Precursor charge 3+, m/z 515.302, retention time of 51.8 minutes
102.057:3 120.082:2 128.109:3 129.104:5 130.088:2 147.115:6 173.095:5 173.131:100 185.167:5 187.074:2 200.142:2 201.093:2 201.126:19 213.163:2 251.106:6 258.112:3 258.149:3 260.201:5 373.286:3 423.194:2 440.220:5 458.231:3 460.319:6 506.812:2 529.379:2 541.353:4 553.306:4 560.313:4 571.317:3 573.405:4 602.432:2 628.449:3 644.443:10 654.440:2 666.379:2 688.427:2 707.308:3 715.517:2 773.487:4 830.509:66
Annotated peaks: 147.12 -> y1, 173.10 -> a2, 130.09 -> y1-NH3, 715.52 -> y6, 602.43 -> y5
Sequences that fit:
  AENNDATILTLLKK | possible
Observed mass: 1542.884 Da

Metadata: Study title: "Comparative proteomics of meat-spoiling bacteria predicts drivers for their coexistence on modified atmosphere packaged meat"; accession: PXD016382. Sample conditions: material: bacterial cells; medium: meat simulation medium; time: exponential growth phase. The digest was prepared with trypsin. Tandem mass spectra were obtained on Q Exactive HF-X by means of HCD fragmentation.